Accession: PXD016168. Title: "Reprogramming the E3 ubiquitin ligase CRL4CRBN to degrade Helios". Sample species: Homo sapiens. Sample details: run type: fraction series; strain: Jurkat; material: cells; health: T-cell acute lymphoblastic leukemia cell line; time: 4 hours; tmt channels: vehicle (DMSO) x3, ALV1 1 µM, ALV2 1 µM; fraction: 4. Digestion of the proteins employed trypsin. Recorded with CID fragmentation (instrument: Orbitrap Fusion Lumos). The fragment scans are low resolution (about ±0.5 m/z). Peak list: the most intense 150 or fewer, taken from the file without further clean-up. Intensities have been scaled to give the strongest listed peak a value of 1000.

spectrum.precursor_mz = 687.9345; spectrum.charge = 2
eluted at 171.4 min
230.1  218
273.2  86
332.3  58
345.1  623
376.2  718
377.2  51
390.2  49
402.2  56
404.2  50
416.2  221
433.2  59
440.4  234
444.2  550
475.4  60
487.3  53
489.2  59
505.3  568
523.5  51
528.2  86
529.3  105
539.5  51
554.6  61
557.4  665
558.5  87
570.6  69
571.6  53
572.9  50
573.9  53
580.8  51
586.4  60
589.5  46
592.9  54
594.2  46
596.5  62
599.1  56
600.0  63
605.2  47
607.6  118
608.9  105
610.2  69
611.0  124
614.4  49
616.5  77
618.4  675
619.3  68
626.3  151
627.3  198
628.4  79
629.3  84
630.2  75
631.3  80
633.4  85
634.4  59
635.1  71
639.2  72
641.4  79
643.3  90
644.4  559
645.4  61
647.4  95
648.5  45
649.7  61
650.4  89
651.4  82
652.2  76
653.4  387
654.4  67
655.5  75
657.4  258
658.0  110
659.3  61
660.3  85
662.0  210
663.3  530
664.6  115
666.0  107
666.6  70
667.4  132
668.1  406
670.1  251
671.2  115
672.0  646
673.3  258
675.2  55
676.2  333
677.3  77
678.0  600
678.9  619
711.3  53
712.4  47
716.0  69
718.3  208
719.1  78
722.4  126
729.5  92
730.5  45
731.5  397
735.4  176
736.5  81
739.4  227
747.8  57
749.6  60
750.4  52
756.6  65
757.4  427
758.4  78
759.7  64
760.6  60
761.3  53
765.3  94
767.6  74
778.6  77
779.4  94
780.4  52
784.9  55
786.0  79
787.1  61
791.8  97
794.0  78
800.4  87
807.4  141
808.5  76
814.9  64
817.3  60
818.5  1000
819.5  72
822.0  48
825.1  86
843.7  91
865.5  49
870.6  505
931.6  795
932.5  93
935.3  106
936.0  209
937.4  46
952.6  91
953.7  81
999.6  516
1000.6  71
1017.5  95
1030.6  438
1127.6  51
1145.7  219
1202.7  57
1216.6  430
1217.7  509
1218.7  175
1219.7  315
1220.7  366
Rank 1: (tmt)-DVLSLLEK(tmt), probability 0.99
PTMs: a TMT 6/10/11-plex tag on the N-terminus and a TMT 6/10/11-plex tag on K8 | Intensity explained: 42% | Backbone bonds with an ion: 7 of 7 | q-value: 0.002 | From protein: 14-3-3 protein zeta/delta (YWHAZ, P63104) | Organism: Homo sapiens | Precursor neutral mass: 1373.854 Da | Order not shown by the fragments: none
Fragment annotation:
- y5, 818.5
- y6, 931.6
- y1, 376.2
- y3, 618.4
- b3, 557.4
- b1, 345.1
- precursor-H2O 2+, 678.9
- y2, 505.3
- b4, 644.4
- b2, 444.2
- b7, 999.6
- b6, 870.6
- y7, 1030.6
- b5, 757.4
- y4, 731.5
- b5-H2O, 739.4
- a2, 416.2
- b4-H2O, 626.3
- a3, 529.3
- y6 13C, 932.5
- a5, 729.5
- b3 13C, 558.5
- b5 13C, 758.4
- y5 13C, 819.5
- b7 13C, 1000.6
- y3 13C, 619.3
- b4 13C, 645.4
- y2-H2O, 487.3
- y1 13C, 377.2